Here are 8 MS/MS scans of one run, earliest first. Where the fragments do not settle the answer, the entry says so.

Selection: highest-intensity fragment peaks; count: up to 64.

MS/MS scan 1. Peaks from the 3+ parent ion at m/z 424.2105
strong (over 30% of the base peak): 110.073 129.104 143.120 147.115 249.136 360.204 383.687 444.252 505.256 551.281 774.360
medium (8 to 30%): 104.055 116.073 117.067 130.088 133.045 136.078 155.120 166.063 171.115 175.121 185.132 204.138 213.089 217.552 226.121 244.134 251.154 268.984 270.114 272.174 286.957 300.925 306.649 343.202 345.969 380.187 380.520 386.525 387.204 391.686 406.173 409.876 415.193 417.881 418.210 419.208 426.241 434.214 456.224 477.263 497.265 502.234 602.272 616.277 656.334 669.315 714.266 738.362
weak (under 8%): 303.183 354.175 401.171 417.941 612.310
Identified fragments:
  175.121 y1
  303.183 y3
  360.204 y4
  497.265 y5
  249.136 y5^2+
  306.649 y6^2+
  669.315 y7
  383.687 y8^2+
  419.208 y9^2+
  136.078 b2^2+
  434.214 b3
  505.256 b4
  774.360 b7
  477.263 a4
  418.210 prec-H2O^3+
  226.121 int(APG)
  270.114 int(PGD)
  110.073 immonium H
Shortlist:
- [+43.0058]-RAYAPGDHGAGR	0.70
Measured neutral mass: 1269.610 Da

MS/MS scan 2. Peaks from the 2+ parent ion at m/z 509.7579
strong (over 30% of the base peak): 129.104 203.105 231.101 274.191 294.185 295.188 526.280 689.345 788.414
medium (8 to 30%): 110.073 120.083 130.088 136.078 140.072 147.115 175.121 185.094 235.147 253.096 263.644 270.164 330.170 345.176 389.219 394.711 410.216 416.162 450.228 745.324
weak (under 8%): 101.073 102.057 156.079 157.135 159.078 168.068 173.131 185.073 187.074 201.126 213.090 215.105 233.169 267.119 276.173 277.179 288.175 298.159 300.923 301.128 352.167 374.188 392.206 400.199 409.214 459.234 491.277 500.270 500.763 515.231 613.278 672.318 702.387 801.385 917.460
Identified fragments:
  175.121 y1
  274.191 y2
  389.219 y3
  526.280 y4
  263.644 y4^2+
  689.345 y5
  345.176 y5^2+
  788.414 y6
  394.711 y6^2+
  917.460 y7
  459.234 y7^2+
  231.101 b2
  330.170 b3
  745.324 b6
  672.318 y5-NH3
  450.228 y7-H2O^2+
  213.090 b2-H2O
  203.105 a2
  215.105 int(DV)
  253.096 int(HD)
  352.167 int(HDV)
  416.162 int(YHD)
  515.231 int(VYHD)
  102.057 immonium E
  110.073 immonium H
  136.078 immonium Y
Shortlist:
- TEVYHDVR	0.99
Chemical formula: C44H67N13O15; Mass error: +13.0 ppm; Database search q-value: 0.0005; Measured neutral mass: 1017.501 Da

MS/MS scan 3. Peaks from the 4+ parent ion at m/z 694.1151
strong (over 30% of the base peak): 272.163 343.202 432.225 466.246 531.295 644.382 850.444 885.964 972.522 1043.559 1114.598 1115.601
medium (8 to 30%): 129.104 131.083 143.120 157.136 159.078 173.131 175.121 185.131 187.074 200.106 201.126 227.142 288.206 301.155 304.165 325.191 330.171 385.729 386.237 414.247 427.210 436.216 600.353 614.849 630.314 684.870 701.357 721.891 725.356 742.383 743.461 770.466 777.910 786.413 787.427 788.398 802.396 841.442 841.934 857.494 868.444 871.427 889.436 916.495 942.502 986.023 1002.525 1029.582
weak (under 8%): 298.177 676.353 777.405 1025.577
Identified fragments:
  175.121 y1
  288.206 y2
  531.295 y4
  788.398 y6
  916.495 y7
  1029.582 y8
  600.353 y10^2+
  721.891 y12^2+
  786.413 y13^2+
  850.444 y14^2+
  885.964 y15^2+
  942.502 y16^2+
  986.023 y17^2+
  630.314 b6
  701.357 b7
  802.396 b8
  889.436 b9
  1002.525 b10
  777.405 y13-H2O^2+
  841.442 y14-H2O^2+
  841.934 y14-NH3^2+
  871.427 b9-H2O
  436.216 b9-H2O^2+
  272.163 int(SLA)
  777.910 y13-H2O^2+ isotope
Shortlist:
- TKAEAEATSLAQENEGLIKEQNELR selected as M+1	0.99
Chemical formula: C115H194N34O45; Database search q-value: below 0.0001; Measured neutral mass: 2772.431 Da (M+1 peak)

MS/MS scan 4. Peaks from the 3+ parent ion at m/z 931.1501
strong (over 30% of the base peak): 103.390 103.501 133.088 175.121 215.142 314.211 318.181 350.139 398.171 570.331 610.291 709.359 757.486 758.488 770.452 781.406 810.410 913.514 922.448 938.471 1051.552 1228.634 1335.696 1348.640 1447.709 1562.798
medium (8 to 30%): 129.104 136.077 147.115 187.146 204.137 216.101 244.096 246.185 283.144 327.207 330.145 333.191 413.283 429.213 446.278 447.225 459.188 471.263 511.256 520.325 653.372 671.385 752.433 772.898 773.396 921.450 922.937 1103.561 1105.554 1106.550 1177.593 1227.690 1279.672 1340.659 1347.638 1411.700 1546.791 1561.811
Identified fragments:
  147.115 y1
  204.137 y2
  318.181 y3
  447.225 y4
  610.291 y5
  709.359 y6
  810.410 y7
  938.471 y8
  1051.552 y9
  1279.672 y11
  1561.811 y14
  781.406 y14^2+
  471.263 b4
  570.331 b5
  671.385 b6
  770.452 b7
  1228.634 b11
  129.104 y1-H2O
  429.213 y4-H2O
  921.450 y8-NH3
  772.898 y14-NH3^2+
  653.372 b6-H2O
  752.433 b7-H2O
  283.144 int(PGQ)
  314.211 int(IVT)
  327.207 int(NIV)
  330.145 int(SQN)
  398.171 int(NEPG)
  413.283 int(IVTV)
  459.188 int(SQNE)
  511.256 int(PGQDL)
  136.077 immonium Y
  773.396 y14-NH3^2+ isotope
  922.448 y8-NH3 isotope
Shortlist:
- DKNIVTVSQNEPGQDLLQTVYENGK selected as M+2	0.99
Chemical formula: C119H193N33O44; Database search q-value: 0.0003; Measured neutral mass: 2790.428 Da (M+2 peak)

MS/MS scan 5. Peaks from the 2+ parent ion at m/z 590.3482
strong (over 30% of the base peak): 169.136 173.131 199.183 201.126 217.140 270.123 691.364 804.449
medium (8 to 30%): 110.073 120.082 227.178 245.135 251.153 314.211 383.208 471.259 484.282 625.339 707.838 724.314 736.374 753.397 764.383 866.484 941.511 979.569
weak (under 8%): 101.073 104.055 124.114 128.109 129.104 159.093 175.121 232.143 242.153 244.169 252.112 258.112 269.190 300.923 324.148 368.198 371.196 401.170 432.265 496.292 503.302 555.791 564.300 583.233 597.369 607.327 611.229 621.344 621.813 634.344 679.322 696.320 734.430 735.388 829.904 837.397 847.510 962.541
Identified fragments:
  270.123 y2
  383.208 y3
  496.292 y4
  625.339 y5
  753.397 y6
  866.484 y7
  979.569 y8
  201.126 b2
  314.211 b3
  252.112 y2-H2O
  607.327 y5-H2O
  735.388 y6-H2O
  736.374 y6-NH3
  368.198 y6-H2O^2+
  962.541 y8-NH3
  173.131 a2
  199.183 int(LI-CO)
  227.178 int(LI)
  242.153 int(IQ)
  251.153 int(IH)
  258.112 int(QE)
  371.196 int(IQE)
  484.282 int(LIQE)
  101.073 immonium Q
  110.073 immonium H
Shortlist:
- TVLIQELIHN	0.99
Chemical formula: C53H90N14O16; Mass error: +13.5 ppm; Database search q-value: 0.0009; Measured neutral mass: 1178.682 Da

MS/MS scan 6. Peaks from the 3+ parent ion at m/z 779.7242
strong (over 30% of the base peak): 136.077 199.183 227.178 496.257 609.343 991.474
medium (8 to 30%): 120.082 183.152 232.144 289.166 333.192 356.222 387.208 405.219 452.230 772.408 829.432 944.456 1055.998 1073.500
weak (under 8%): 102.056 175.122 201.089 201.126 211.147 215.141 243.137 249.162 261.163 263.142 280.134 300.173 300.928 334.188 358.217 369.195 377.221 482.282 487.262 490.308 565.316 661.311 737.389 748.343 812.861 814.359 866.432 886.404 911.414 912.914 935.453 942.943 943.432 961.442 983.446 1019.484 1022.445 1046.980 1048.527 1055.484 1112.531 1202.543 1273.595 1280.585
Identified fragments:
  175.122 y1
  232.144 y2
  333.192 y3
  496.257 y4
  609.343 y5
  772.408 y6
  829.432 y7
  944.456 y8
  1073.500 y9
  748.343 y13^2+
  812.861 y14^2+
  886.404 y15^2+
  942.943 y16^2+
  991.474 y17^2+
  1055.998 y18^2+
  1112.531 y19^2+
  227.178 b2
  356.222 b3
  1055.484 y9-H2O
  1046.980 y18-H2O^2+
  199.183 a2
  183.152 int(PL-CO)
  201.126 int(SI)
  211.147 int(PL)
  215.141 int(IE-CO)
  243.137 int(IE)
  261.163 int(LF)
  358.217 int(PLF)
  487.262 int(EPLF)
  102.056 immonium E
  120.082 immonium F
  136.077 immonium Y
Shortlist:
- IIEPLFESIAEEDGYLYTGR + a sodium ion in place of a proton (+21.982 Da) (site open)	0.90
Measured neutral mass: 2336.151 Da

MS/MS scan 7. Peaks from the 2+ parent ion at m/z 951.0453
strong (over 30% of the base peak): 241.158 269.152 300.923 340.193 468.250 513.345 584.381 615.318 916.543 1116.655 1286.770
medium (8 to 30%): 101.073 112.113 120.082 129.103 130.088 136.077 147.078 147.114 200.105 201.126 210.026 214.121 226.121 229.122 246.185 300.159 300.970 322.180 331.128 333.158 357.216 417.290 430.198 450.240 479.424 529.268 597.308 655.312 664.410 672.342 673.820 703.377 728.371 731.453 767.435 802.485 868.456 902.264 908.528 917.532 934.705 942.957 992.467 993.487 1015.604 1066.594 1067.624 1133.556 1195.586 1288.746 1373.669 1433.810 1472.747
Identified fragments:
  147.114 y1
  246.185 y2
  513.345 y5
  584.381 y6
  731.453 y7
  802.485 y8
  916.543 y9
  1015.604 y10
  1116.655 y11
  1286.770 y13
  1433.810 y14
  269.152 b2
  340.193 b3
  468.250 b4
  615.318 b5
  672.342 b6
  129.103 y1-H2O
  130.088 y1-NH3
  322.180 b3-H2O
  450.240 b4-H2O
  597.308 b5-H2O
  655.312 b6-NH3
  868.456 b8-H2O
  241.158 a2
  200.105 int(AQ)
  201.126 int(TV)
  214.121 int(VN)
  226.121 int(APG)
  333.158 int(QFG)
  101.073 immonium Q
  120.082 immonium F
Shortlist:
- [+26.0157]-ELAQFGITVNAFAPGIVK	0.90
Mass error: +15.9 ppm; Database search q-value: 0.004; Measured neutral mass: 1900.076 Da

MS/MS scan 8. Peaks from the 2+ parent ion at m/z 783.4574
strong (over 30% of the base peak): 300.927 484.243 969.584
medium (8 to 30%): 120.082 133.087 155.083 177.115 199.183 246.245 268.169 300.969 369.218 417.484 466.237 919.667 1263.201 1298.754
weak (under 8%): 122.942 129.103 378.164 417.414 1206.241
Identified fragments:
  969.584 y9
  1298.754 y12
  155.083 b2
  268.169 b3
  369.218 b4
  484.243 b5
  466.237 b5-H2O
Shortlist:
- [+26.0157]-AGITDLPDTLLAAIR	0.40
Measured neutral mass: 1564.900 Da

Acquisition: Experimental condition: material: bacterial cells; medium: meat simulation medium; time: exponential growth phase. The protease used was trypsin. Spectra were acquired by HCD fragmentation; the instrument was Q Exactive HF-X.